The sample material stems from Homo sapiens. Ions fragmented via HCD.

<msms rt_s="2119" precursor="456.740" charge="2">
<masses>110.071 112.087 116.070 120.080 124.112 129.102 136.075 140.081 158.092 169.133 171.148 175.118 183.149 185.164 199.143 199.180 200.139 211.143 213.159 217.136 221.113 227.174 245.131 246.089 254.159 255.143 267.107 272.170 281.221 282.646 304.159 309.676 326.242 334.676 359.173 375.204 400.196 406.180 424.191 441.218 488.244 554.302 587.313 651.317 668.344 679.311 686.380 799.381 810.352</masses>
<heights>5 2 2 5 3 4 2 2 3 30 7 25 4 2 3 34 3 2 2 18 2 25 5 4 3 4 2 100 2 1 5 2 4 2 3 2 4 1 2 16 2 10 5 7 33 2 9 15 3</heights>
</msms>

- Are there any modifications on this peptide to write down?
  None to report.

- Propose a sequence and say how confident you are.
  IMNLHER (confidence 0.90)

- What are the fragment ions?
  y1 (175.118), y2 (304.159), y3 (441.218), y4 (554.302), y5 (668.344), y5++ (334.676), y6 (799.381), y6++ (400.196), b2 (245.131), b3 (359.173), y1-NH3 (158.092), y3-NH3 (424.191), y5-NH3 (651.317), a2 (217.136), imm(H) (110.071), imm(R-NH3) (112.087)

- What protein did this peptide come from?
  Ethanolamine-phosphate cytidylyltransferase (PCYT2, Q99447), residues 265 to 271.

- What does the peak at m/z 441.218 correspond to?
  m/z 441.218 represents y3, namely the last 3 residues (HER), charge 1+.

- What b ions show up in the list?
  b2 and b3.

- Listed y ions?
  y1, y2, y3, y4, y5 and y6.